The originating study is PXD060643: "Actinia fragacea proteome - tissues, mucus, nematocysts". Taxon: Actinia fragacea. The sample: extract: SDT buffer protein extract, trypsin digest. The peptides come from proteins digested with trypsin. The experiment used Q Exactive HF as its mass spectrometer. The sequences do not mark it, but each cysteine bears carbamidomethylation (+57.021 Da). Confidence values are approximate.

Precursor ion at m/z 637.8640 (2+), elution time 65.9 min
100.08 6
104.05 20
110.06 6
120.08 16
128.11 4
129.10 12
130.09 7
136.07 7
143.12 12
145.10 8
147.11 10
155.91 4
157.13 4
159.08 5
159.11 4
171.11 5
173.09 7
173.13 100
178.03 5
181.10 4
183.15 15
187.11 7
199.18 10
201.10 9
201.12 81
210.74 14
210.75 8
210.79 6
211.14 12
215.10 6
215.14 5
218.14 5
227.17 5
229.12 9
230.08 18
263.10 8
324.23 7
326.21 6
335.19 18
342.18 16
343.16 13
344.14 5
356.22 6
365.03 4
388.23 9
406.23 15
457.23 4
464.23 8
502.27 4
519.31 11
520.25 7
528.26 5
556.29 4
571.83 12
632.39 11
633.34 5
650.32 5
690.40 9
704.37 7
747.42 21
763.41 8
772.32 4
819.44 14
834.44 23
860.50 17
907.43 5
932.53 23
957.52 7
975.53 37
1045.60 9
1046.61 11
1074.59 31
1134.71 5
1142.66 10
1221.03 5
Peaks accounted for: 129.10 (y1-H2O); 130.09 (y1-NH3); 147.11 (y1); 159.08 (internal AS); 173.13 (a2); 187.11 (internal VD-CO); 199.18 (internal LL-CO); 201.12 (b2); 215.10 (internal VD); 227.17 (internal LL); 229.12 (internal DL); 335.19 (y3); 344.14 (internal DLD); 406.23 (y4); 457.23 (internal DLDL); 519.31 (y5); 632.39 (y6); 747.42 (y7); 860.50 (y8); 957.52 (y9-H2O); 975.53 (y9); 1074.59 (y10)
Possible sequences:
1) SLVDLDLLASTK | 0.99
Mods: none; Share of listed intensity explained: 48%; Cleavages seen: 9 of 11; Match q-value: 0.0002; Protein: Epsin-2-like (LOC116299297, A0A6P8ICZ3); Precursor neutral mass: 1273.713 Da
Likely also present: MPLLEIITTDK (2+, m/z 637.36): 342.18 (b3); 464.23 (y4); 690.40 (y6); 819.44 (y7); 932.53 (y8); 1045.60 (y9); 1142.66 (y10)